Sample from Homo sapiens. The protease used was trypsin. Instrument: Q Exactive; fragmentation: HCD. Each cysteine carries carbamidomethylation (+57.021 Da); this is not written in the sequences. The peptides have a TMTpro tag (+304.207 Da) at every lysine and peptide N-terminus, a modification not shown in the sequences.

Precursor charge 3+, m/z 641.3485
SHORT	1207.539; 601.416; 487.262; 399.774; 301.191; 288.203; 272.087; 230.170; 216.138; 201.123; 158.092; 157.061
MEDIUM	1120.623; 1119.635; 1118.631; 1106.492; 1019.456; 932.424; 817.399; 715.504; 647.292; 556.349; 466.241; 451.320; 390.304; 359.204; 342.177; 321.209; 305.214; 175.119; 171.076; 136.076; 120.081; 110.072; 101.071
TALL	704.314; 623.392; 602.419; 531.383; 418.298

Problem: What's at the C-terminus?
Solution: R, that is, arginine.

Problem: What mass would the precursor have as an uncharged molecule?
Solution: Neutral mass = 3 × (m/z − 1.00728) = 1921.024 Da.

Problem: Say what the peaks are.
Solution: y1 +R (175.119) | y3 +PS (359.204) | y4 +Q (487.262) | y5 +C (647.292) | y6 +G (704.314) | y7 +L (817.399) | y8 +D (932.424) | y9 +S (1019.456) | y10 +S (1106.492) | y11 +T (1207.539) | b1 +L (418.298) | b2 +L (531.383) | b3 +A (602.419) | b4 +L (715.504) | y1-NH3 (158.092) | y3-NH3 (342.177) | a1 (390.304) | imm. Q (101.071) | intact tag (305.214)

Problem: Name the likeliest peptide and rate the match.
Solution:
1. LLALTSSDLGCQPSR, 99%

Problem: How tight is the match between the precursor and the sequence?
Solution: The computed m/z is 641.3494; the error is therefore -1.4 ppm.